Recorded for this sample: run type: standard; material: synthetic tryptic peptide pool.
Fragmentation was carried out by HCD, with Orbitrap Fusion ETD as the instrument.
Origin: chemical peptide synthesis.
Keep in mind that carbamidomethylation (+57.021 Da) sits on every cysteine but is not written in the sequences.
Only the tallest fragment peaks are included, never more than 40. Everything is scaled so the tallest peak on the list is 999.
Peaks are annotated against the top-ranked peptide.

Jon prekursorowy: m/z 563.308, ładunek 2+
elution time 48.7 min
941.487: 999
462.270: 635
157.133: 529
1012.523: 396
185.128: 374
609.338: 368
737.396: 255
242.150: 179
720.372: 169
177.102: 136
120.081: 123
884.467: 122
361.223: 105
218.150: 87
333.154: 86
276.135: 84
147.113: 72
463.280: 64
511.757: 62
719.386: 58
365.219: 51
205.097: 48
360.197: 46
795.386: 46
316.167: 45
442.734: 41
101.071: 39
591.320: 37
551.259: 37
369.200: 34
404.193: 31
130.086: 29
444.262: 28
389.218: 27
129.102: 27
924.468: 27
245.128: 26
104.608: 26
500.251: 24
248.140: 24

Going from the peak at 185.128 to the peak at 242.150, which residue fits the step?
The gap comes to 57.022. The residue that fits is glycine (G), residue mass 57.021.

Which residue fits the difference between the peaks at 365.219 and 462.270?
The peaks are 97.051 apart, matching proline (P) with residue mass 97.053.

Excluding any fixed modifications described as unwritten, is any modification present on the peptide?
No, there is none to report.

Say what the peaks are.
147.113 (y1), 218.150 (y2), 365.219 (y3), 462.270 (y4), 609.338 (y5), 737.396 (y6), 369.200 (y6^2), 884.467 (y7), 442.734 (y7^2), 941.487 (y8), 1012.523 (y9), 185.128 (b2), 242.150 (b3), 389.218 (b4), 129.102 (y1-H2O), 130.086 (y1-NH3), 444.262 (y4-H2O), 720.372 (y6-NH3), 924.468 (y8-NH3), 500.251 (b5-NH3), 157.133 (a2), 361.223 (a4), 177.102 (GF-CO internal), 205.097 (GF internal), 245.128 (FP internal), 248.140 (FQ-CO internal), 276.135 (FQ internal), 316.167 (PFA internal), 333.154 (GFQ internal), 404.193 (AGFQ internal), 101.071 (immonium Q), 120.081 (immonium F), 463.280 (y4 13C)

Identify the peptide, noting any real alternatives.
LAGFQFPFAK
Probability correct: 99%
Alternative assignments: none

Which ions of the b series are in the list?
b2, b3 and b4.

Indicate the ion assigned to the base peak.
m/z 941.487, ion y8, the last 8 residues (GFQFPFAK), charge 1+.